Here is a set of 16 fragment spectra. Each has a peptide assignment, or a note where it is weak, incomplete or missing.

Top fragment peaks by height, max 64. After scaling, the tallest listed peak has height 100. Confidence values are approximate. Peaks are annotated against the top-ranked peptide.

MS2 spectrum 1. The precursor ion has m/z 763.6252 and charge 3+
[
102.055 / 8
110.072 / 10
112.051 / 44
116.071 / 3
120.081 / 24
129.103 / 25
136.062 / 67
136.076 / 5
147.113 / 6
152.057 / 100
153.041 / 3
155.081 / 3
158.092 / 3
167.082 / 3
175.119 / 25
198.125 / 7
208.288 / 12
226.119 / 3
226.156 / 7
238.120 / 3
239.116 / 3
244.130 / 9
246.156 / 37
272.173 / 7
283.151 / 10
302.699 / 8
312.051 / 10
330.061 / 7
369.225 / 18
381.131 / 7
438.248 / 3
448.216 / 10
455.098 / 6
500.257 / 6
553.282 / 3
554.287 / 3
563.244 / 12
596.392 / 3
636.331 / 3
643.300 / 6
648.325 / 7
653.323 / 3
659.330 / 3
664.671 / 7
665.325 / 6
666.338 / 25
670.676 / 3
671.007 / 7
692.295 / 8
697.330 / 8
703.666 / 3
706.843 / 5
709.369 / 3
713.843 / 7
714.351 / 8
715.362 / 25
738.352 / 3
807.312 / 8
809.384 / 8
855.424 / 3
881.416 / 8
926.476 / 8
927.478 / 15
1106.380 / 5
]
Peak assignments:
y2+	246.156
y1+	175.119
Imm-F	120.081
y5+	563.244
Imm-H	110.072
y4+	448.216
b3+	244.130
y6+	692.295
y7+	807.312
b9+	809.384
Imm-E	102.055
y10-H3PO4+	1106.380
y1-NH3+	158.092
b8+	738.352
b6+	553.282
b3-H2O+	226.119
Sequence: SGVATHQGAFEDS[Phospho]DDEDSDAR
Estimated confidence: almost certain

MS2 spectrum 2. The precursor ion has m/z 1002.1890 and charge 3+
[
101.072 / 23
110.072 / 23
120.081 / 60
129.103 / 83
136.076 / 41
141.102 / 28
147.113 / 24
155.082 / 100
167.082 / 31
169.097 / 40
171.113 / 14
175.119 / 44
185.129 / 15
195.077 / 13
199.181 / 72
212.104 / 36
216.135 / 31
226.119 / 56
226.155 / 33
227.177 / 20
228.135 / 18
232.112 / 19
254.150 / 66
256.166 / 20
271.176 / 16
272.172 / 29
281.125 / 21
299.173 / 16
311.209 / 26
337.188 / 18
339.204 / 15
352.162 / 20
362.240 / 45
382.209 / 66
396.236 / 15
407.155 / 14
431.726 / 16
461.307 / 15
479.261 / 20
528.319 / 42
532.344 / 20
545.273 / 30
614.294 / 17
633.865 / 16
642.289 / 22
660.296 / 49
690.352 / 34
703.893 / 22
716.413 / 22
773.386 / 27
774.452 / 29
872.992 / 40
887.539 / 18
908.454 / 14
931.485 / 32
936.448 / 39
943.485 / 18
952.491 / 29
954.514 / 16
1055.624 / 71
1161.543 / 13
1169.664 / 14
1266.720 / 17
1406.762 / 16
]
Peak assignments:
y1-H2O+	129.103
a2+	199.181
y10+	1055.624
internal PGV	254.150
internal PGVQ	382.209
internal PAG	226.119
internal PGVQYD	660.296
y3+	362.240
y10++	528.319
Imm-Y	136.076
y18-H3PO4++	872.992
internal PGVQY	545.273
y7+	774.452
y1+	147.113
Imm-Q	101.072
y14-H3PO4++	703.893
b2+	227.177
y5+	532.344
y8+	887.539
y12+	1266.720
y12++	633.865
y19-H3PO4++	954.514
internal ALN	299.173
y14-H3PO4+	1406.762
internal PAGI	339.204
y4+	461.307
internal QYD	407.155
y11+	1169.664
Sequence: LLPGVQYDIYPAGIAS[Phospho]PNPALNQAVSKK
Estimated confidence: highly likely

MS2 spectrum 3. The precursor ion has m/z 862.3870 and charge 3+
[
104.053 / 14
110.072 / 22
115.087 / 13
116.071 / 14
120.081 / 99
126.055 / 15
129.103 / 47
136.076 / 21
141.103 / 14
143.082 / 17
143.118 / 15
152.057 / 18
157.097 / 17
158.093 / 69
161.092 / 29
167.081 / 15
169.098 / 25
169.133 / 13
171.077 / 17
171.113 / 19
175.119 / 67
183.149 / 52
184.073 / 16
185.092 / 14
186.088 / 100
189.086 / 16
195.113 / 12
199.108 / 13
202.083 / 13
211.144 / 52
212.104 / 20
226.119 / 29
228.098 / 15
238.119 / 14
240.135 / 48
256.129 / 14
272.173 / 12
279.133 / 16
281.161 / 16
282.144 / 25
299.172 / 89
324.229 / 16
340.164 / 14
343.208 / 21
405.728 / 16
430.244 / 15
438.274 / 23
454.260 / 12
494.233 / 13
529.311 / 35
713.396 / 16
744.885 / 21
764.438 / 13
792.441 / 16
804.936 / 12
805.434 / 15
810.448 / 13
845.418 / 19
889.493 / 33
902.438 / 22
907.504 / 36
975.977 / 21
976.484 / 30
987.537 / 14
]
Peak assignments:
Imm-F	120.081
y1-NH3+	158.093
y1+	175.119
y5+	529.311
y18-H3PO4++ isotope	976.484
a2+	161.092
y17-H3PO4++	902.438
y14-H3PO4++	744.885
y18-H3PO4++	975.977
y16-H3PO4++	845.418
b2-H2O+	171.077
b2+	189.086
internal SGG-H2O	184.073
b3-H2O+	228.098
internal PGT-H2O	238.119
internal PGT	256.129
internal SGG	202.083
Sequence: TSGGSFFNSNPNRSSTS[Phospho]TFPGTVR
Estimated confidence: less likely
Lower-ranked matches: TSGGSFFNSNPNRSSTST[Phospho]FPGTVR, less likely; TSGGSFFNSNPNRSST[Phospho]STFPGTVR, less likely; TSGGSFFNSNPNRSS[Phospho]TSTFPGTVR, less likely

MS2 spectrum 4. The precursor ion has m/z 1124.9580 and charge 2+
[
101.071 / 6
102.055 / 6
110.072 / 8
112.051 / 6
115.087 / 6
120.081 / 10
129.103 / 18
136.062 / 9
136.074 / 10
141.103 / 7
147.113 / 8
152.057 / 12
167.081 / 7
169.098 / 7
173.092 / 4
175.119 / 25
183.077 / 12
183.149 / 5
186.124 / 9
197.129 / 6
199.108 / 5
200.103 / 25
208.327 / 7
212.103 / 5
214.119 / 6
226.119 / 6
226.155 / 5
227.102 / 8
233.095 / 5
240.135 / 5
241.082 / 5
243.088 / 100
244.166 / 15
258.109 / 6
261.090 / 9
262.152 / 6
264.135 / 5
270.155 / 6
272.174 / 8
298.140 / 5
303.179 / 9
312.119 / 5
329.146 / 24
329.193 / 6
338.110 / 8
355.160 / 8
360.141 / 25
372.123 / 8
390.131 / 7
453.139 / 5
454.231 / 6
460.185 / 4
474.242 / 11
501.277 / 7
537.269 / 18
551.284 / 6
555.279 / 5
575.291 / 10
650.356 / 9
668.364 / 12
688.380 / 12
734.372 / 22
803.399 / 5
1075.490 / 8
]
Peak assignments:
b2+	200.103
y1+	175.119
b3+	329.146
y7+	688.380
b2-NH3+	183.077
y5+	474.242
y6+	575.291
y3+	303.179
internal EME-H2O	372.123
internal EME	390.131
Imm-Q	101.071
Imm-E	102.055
y8+	803.399
b3-NH3+	312.119
b4+	460.185
Sequence: AQEMEIDTTS[Phospho]MEDLTGNGAR
Estimated confidence: about even
Lower-ranked matches: AQEMEIDT[Phospho]TSMEDLTGNGAR, less likely; AQEMEIDTT[Phospho]SMEDLTGNGAR, less likely

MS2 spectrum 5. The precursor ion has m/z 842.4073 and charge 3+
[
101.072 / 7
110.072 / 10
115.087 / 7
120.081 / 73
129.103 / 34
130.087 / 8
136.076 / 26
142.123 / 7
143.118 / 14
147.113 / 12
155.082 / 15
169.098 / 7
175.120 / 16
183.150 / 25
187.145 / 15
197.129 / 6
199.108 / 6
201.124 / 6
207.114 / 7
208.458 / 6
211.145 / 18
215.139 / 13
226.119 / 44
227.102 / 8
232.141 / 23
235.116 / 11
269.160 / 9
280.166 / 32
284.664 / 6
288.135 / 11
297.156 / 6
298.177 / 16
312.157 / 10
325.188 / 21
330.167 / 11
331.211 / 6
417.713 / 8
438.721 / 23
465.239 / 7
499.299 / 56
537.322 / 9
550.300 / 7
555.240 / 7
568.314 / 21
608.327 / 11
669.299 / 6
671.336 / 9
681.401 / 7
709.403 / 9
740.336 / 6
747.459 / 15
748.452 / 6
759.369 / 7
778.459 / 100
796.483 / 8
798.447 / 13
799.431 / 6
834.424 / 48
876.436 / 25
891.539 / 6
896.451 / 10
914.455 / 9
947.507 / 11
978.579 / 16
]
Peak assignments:
y8+	834.424
y1-H2O+	129.103
Imm-Y	136.076
a2+	187.145
b2+	215.139
y1+	147.113
y9+	947.507
b3+	330.167
y6+	608.327
Imm-H	110.072
b3-H2O+	312.157
y1-NH3+	130.087
y8++	417.713
y11-H2O++	550.300
b9++	555.240
b13++	740.336
b2-H2O+	197.129
b11++	669.299
y2-NH3+	201.124
Sequence: LTDY[Phospho]KSSPHVEAAVIPETTSTAK
Estimated confidence: about even
Lower-ranked matches: LTDYKSS[Phospho]PHVEAAVIPETTSTAK, less likely; LTDYKS[Phospho]SPHVEAAVIPETTSTAK, less likely

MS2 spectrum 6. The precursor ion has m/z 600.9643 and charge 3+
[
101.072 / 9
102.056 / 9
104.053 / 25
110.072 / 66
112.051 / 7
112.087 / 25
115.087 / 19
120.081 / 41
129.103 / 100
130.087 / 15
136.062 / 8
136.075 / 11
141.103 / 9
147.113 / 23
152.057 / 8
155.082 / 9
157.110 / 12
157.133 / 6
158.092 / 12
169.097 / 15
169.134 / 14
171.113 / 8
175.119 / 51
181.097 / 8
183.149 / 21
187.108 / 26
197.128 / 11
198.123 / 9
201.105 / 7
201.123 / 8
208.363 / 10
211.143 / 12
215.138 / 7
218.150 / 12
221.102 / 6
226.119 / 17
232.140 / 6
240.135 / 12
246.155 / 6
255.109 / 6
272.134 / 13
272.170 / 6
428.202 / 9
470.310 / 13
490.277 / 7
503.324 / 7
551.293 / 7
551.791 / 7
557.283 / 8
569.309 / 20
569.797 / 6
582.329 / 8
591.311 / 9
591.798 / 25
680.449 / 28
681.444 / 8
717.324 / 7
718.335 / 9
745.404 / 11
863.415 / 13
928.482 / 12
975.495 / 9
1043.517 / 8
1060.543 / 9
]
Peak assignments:
y1-H2O+	129.103
Imm-F	120.081
y1+	147.113
y1-NH3+	130.087
y7+	863.415
Imm-E	102.056
Imm-Q	101.072
b2-H3PO4+	198.123
y9-H2O++ isotope	551.791
y9-H2O++	551.293
Sequence: KS[Phospho]SSIVQKPVEEFDK
Estimated confidence: less likely
Lower-ranked matches: KSS[Phospho]SIVQKPVEEFDK, less likely; KSSS[Phospho]IVQKPVEEFDK, less likely

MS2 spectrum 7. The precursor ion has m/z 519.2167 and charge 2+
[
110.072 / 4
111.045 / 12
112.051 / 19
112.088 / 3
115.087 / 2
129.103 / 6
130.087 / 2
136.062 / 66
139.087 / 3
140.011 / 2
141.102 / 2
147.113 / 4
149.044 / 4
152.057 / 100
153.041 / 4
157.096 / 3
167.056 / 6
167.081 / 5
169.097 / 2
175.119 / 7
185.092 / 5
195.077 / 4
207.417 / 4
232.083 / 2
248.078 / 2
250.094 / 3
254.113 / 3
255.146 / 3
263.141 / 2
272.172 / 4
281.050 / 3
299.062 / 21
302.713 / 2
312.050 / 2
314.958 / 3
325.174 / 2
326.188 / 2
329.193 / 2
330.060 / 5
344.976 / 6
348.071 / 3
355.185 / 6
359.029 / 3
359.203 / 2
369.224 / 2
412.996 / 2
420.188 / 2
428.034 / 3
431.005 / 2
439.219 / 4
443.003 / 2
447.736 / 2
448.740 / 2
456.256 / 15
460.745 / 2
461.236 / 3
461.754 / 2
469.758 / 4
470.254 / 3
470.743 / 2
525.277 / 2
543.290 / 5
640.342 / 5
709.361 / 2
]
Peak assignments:
y4+	456.256
y1+	175.119
y7-H3PO4++	355.185
y6+	640.342
y5+	543.290
y2+	272.172
Imm-R-NH3	112.088
y2-NH3+	255.146
y5-H2O++	263.141
y3+	359.203
y7-H3PO4+	709.361
y5-H2O+	525.277
Sequence: ETS[Phospho]PSPSPR
Estimated confidence: highly likely

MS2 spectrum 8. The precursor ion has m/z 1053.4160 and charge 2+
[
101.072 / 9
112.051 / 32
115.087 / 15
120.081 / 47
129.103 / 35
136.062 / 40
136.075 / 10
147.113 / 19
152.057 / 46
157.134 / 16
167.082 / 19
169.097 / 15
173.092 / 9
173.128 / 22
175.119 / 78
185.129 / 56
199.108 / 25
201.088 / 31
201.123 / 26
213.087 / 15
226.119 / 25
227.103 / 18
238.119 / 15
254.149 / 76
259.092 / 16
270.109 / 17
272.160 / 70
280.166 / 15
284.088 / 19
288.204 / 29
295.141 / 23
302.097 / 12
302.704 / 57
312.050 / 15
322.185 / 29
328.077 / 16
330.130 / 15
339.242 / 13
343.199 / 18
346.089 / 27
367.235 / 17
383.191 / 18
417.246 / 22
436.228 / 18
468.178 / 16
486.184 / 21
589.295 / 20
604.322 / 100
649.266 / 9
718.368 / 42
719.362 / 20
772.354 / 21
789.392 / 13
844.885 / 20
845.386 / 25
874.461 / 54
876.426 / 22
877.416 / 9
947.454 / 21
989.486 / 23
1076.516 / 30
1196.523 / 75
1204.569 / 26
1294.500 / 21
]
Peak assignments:
y1+	175.119
b3-H2O+	254.149
b3+	272.160
b2+	185.129
y2+	288.204
y3+	417.246
y11-H3PO4+	1294.500
y7-H3PO4+	772.354
y5+	589.295
internal GDE-H2O	284.088
internal ASLA	343.199
b4-H2O+	367.235
a2+	157.134
internal AEE	330.130
internal GDE	302.097
Sequence: LASLAEEPS[Phospho]EENS[Phospho]GDELR
Estimated confidence: highly likely

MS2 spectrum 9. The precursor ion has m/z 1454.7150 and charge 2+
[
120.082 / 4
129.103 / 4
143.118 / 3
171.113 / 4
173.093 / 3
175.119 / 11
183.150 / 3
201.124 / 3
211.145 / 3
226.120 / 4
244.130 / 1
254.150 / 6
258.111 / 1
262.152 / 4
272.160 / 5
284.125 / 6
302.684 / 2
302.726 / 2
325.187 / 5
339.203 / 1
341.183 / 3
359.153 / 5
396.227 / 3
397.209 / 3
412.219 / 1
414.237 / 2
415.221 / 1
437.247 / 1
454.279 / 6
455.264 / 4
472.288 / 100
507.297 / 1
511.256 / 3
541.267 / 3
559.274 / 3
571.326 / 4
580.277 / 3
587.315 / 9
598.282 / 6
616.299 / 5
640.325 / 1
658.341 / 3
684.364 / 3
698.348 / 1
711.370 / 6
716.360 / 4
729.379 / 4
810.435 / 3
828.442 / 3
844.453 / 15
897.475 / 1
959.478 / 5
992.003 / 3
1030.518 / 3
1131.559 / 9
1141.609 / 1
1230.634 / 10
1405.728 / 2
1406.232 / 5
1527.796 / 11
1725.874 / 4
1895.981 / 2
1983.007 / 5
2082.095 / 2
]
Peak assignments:
y4+	472.288
y7+	844.453
y1+	175.119
y14+	1527.796
y11+	1230.634
y10+	1131.559
y5+	587.315
b7-H2O+	598.282
b3-H2O+	254.150
y4-H2O+	454.279
b8-H2O+	711.370
b7+	616.299
y19-H3PO4+	1983.007
b3+	272.160
b4-H2O+	325.187
y8+	959.478
precursor-H3PO4++ isotope	1406.232
y4-NH3+	455.264
b8+	729.379
y2+	262.152
b2+	171.113
y16-H3PO4+	1725.874
y6+	716.360
y9+	1030.518
b6-H2O+	511.256
y19-H3PO4++	992.003
internal TA	173.093
b9+	828.442
internal PL	211.145
internal SL	201.124
a2+	143.118
internal PL-CO	183.150
b9-H2O+	810.435
b5-H2O+	396.227
b5+	414.237
y18-H3PO4+	1895.981
precursor-H3PO4++	1405.728
y20-H3PO4+	2082.095
y6-H2O+	698.348
internal AAD	258.111
internal DSLV	415.221
y22-H3PO4++	1141.609
internal DK	244.130
b10-H2O+	897.475
Sequence: GLTAADSLVSGLES[Phospho]PSIVTADKEDPLSR
Estimated confidence: highly likely
Lower-ranked matches: GLTAADSLVS[Phospho]GLESPSIVTADKEDPLSR, less likely

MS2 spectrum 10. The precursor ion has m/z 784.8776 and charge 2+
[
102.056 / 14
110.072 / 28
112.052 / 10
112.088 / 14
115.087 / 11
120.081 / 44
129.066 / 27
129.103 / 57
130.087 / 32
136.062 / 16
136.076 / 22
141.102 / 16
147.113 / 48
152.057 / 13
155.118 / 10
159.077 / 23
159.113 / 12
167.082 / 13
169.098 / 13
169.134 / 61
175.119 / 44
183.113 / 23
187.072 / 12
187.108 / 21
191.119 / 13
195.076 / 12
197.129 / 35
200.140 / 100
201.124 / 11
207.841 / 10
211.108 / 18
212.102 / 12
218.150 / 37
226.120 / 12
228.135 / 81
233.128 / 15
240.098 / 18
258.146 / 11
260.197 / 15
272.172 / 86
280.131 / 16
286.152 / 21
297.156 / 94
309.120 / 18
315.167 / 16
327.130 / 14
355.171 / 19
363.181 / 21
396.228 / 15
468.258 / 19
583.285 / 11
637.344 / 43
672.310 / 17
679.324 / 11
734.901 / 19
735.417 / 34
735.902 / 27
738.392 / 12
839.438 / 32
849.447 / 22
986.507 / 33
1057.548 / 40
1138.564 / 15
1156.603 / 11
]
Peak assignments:
a2+	200.140
b3-H2O+	297.156
y2+	272.172
b2+	228.135
y1+	175.119
Imm-F	120.081
y6-H3PO4+	637.344
y10-H3PO4+	1057.548
y9-H3PO4+	986.507
y8-H3PO4+	839.438
precursor-H3PO4++	735.902
internal LS-H2O	183.113
internal SV	187.108
b2-NH3+	211.108
b3+	315.167
b4-H2O+	396.228
Imm-R-NH3	112.088
internal SV-H2O	169.098
internal SV-CO	159.113
y7-H3PO4+	738.392
internal PQ	226.120
y11-H3PO4+	1156.603
internal LS	201.124
internal SVA	258.146
Sequence: NLSVAFTTPQAS[Phospho]PR
Estimated confidence: almost certain

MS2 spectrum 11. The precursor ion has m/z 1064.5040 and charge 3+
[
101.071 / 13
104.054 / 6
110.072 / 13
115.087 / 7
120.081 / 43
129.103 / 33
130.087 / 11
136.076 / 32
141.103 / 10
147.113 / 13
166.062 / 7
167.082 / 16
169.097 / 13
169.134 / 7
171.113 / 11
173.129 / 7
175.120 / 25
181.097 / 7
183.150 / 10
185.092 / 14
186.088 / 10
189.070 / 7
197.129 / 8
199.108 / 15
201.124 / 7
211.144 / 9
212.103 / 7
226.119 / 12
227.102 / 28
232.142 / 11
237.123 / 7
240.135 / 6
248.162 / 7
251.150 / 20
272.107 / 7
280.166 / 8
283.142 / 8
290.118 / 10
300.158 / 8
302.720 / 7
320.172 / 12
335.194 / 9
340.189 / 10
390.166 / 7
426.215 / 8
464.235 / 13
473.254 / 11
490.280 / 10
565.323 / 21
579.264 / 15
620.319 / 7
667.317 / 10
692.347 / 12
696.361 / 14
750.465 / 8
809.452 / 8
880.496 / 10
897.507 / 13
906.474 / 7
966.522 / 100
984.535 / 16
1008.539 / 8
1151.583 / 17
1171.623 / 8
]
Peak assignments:
y1-H2O+	129.103
Imm-Y	136.076
y11+	1151.583
y5+	579.264
y4+	464.235
Imm-Q	101.071
y1+	147.113
y6+	692.347
y1-NH3+	130.087
b3+	290.118
b6+	667.317
y3+	335.194
internal IDA	300.158
b3-H2O+	272.107
y8+	906.474
b2+	189.070
y2+	248.162
Imm-M	104.054
Sequence: GMTYTIDALLGQNSPT[Phospho]PSISGTTLLDESTK
Estimated confidence: less likely
Lower-ranked matches: GMTYTIDALLGQNS[Phospho]PTPSISGTTLLDESTK, less likely; GMTYTIDALLGQNSPTPS[Phospho]ISGTTLLDESTK, less likely

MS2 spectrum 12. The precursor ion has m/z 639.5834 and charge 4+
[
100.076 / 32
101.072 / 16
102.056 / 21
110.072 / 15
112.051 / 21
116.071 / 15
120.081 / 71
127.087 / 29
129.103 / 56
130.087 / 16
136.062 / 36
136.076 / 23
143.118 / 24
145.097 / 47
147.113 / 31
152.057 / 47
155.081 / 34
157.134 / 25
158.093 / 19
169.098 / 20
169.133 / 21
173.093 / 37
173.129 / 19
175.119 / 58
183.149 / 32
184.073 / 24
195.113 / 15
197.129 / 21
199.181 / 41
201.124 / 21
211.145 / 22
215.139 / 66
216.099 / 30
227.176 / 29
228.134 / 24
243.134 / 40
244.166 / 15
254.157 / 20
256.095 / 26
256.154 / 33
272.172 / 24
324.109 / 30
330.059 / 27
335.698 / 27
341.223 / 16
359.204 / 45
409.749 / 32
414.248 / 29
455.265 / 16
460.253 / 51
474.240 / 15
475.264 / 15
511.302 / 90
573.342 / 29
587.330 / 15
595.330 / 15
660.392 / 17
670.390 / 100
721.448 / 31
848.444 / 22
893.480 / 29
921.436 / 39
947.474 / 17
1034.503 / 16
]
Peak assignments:
y5+	511.302
y1+	175.119
b2+	155.081
y5++	256.154
y8++	409.749
y7+	721.448
y4+	414.248
a2+	127.087
y1-NH3+	158.093
b7+	595.330
Sequence: GPVGGINPPPGRS[Phospho]PTTATPPLPPAAR
Estimated confidence: about even
Lower-ranked matches: GPVGGINPPPGRSPTTAT[Phospho]PPLPPAAR, less likely; GPVGGINPPPGRSPTT[Phospho]ATPPLPPAAR, less likely; GPVGGINPPPGRSPT[Phospho]TATPPLPPAAR, less likely

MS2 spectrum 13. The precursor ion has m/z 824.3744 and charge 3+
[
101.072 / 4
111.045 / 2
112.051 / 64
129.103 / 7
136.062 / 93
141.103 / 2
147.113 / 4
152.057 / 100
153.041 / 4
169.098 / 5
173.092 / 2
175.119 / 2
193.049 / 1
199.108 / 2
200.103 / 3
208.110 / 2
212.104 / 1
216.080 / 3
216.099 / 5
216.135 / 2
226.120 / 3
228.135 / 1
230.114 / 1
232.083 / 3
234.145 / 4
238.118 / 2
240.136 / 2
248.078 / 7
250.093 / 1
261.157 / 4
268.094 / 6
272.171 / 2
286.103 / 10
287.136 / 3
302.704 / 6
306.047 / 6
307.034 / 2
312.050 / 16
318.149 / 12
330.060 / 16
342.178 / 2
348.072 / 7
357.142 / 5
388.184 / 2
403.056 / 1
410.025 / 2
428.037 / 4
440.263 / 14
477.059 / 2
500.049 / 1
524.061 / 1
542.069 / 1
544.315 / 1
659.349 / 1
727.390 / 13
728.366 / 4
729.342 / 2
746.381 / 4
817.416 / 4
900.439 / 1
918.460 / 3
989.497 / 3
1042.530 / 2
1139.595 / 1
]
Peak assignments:
b3-H2O+	286.103
y1-H2O+	129.103
b4-H2O+	357.142
y2+	261.157
y8+	817.416
Imm-Q	101.072
y7-H2O+	728.366
y1+	147.113
y7+	746.381
y10+	989.497
y9+	918.460
y11-H2O+	1042.530
y6+	659.349
Sequence: DSTAQTSAQVASS[Phospho]PAATASNGNLNK
Estimated confidence: about even
Lower-ranked matches: DSTAQTSAQVAS[Phospho]SPAATASNGNLNK, less likely; DSTAQTS[Phospho]AQVASSPAATASNGNLNK, less likely

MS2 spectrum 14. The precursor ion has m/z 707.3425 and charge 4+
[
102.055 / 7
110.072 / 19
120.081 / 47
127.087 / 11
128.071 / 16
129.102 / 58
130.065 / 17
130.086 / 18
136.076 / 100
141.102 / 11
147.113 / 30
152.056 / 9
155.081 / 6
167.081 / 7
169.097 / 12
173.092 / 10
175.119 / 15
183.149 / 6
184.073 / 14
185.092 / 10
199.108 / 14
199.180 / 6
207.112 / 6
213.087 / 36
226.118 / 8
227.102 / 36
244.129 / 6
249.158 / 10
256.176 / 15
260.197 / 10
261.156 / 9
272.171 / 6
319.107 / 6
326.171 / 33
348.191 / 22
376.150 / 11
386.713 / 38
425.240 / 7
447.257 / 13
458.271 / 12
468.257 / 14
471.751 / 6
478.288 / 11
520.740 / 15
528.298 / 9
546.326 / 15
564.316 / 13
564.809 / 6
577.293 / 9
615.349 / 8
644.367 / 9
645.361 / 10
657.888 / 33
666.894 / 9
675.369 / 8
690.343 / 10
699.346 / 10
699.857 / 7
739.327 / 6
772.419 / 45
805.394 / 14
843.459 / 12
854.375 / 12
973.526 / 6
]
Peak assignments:
Imm-Y	136.076
y1-H2O+	129.102
b2-NH3++	120.081
y7+	772.419
y7++	386.713
internal PE	227.102
internal PD	213.087
internal PEV	326.171
y1+	147.113
y3+	348.191
y1-NH3+	130.086
y5+	546.326
b2+	256.176
internal TP	199.108
b4+	468.257
b14-H3PO4++	805.394
y4+	447.257
internal AP	169.097
b14++	854.375
y8+	843.459
internal AP-CO	141.102
internal PDY	376.150
internal PD-CO	185.092
y2+	261.156
y6+	675.369
b4-NH3++	226.118
internal PEVV	425.240
Imm-E	102.055
internal C[Carbamidomethyl]GT	319.107
y2-NH3+	244.129
Sequence: RVPDKT[Phospho]WTLC[Carbamidomethyl]GTPDYLAPEVVSNK
Estimated confidence: about even
Lower-ranked matches: RVPDKTWT[Phospho]LC[Carbamidomethyl]GTPDYLAPEVVSNK, less likely; RVPDKTWTLC[Carbamidomethyl]GT[Phospho]PDYLAPEVVSNK, less likely

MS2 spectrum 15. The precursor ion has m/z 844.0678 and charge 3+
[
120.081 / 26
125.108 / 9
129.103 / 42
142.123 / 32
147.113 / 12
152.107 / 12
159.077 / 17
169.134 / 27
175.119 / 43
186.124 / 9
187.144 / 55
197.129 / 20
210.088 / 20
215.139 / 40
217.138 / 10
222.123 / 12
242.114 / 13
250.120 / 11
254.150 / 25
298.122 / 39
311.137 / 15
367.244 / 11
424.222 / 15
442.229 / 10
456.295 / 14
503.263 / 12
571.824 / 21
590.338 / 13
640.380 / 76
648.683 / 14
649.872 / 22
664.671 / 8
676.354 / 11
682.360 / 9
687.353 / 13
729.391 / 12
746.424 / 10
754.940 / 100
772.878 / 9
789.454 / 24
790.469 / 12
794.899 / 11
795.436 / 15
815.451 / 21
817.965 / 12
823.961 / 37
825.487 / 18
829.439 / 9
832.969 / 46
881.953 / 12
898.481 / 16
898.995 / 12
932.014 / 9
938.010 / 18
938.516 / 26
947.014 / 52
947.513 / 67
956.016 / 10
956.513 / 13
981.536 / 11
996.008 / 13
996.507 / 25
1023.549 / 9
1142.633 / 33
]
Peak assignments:
y14++	754.940
y6+	640.380
y18-H3PO4++ isotope	947.513
a2+	187.144
y18-H3PO4++	947.014
y16-H3PO4++	832.969
y1+	175.119
b2+	215.139
y11+	1142.633
b3-H2O+	254.150
y18++ isotope	996.507
y15-H3PO4++	789.454
y12++	649.872
y11++	571.824
b2-H2O+	197.129
y8+	825.487
internal TG	159.077
y17-H3PO4++	898.481
y4+	456.295
y18++	996.008
internal PGYGK	503.263
y16++	881.953
internal PIR	367.244
y14-NH3++	746.424
b5-H3PO4+	442.229
internal GK	186.124
y15-H2O++	829.439
Sequence: LTGTS[Phospho]PMSS[Phospho]PIRPGYGKPSPLAR
Estimated confidence: highly likely
Lower-ranked matches: LTGT[Phospho]SPMSS[Phospho]PIRPGYGKPSPLAR, less likely

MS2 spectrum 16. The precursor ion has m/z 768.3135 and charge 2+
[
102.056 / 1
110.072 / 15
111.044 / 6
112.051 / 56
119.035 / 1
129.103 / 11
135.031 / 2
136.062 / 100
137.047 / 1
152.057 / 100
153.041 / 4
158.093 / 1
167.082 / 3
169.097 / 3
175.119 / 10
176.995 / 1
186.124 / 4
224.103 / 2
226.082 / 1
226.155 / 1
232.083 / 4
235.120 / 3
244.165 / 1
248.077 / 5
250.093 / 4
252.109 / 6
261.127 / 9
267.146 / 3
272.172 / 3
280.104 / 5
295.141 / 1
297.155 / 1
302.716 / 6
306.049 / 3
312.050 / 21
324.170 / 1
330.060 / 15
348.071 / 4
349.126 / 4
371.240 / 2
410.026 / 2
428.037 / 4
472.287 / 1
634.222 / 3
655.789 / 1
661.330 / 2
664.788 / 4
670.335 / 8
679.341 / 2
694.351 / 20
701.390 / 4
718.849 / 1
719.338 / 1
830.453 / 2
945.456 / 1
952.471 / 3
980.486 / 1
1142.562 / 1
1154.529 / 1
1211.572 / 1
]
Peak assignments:
y1+	175.119
y7+	701.390
b2+	186.124
b2-NH3+	169.097
y3+	371.240
y4+	472.287
y9+	945.456
y1-NH3+	158.093
Imm-E	102.056
Sequence: KGS[Phospho]S[Phospho]ADESAATPVR
Estimated confidence: highly likely

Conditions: Species sampled: Neurospora crassa. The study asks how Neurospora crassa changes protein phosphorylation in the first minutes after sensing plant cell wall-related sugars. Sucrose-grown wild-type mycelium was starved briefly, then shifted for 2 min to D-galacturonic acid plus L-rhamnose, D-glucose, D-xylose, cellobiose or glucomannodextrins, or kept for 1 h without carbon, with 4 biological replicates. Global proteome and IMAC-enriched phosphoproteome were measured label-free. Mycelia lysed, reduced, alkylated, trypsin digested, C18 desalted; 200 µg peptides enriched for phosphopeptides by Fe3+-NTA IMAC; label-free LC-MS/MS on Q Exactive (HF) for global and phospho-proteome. Cleavage enzyme: trypsin.